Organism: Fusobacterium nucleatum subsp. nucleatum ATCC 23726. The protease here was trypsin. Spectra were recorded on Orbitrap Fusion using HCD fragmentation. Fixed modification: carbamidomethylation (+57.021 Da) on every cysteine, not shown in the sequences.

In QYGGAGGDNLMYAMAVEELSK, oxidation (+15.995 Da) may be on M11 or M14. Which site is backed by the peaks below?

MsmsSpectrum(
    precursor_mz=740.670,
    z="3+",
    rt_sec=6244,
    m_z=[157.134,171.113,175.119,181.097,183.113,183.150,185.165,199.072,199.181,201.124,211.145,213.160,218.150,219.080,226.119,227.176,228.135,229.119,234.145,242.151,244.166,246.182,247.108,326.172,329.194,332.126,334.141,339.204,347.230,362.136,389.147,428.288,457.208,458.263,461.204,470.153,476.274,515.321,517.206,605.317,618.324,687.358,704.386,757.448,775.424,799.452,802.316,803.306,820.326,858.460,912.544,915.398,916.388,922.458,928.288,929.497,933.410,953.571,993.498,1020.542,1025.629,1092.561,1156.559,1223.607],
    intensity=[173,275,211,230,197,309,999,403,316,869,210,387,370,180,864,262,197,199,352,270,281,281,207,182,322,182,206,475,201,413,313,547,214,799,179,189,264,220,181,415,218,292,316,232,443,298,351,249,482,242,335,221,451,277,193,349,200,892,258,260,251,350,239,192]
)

It sits on M14: QYGGAGGDNLMYAM[Oxidation]AVEELSK. There is a fit between y8+ at 922.458, y9+ at 993.498 and y10+ at 1156.559 and M14, and none between y8+ at 922.458, y9+ at 993.498 and y10+ at 1156.559 and M11.

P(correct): 0.99
Fragment matches: 458.263 [y4-H2O+] | 820.326 [b9+] | 916.388 [b10-NH3+] | 775.424 [y7+] | 605.317 [y5+] | 234.145 [y2+] | 802.316 [b9-H2O+] | 1092.561 [y10-CH4SO+] | 929.497 [y9-CH4SO+] | 704.386 [y6+] | 389.147 [b4-NH3+] | 687.358 [y6-NH3+] | 922.458 [y8+] | 476.274 [y4+] | 993.498 [y9+] | 803.306 [b9-NH3+] | 858.460 [y8-CH4SO+] | 1156.559 [y10+] | 915.398 [b10-H2O+] | 347.230 [y3+] | 933.410 [b10+] | 1223.607 [y11-CH4SO+] | 332.126 [b3-NH3+] | 517.206 [b6-NH3+]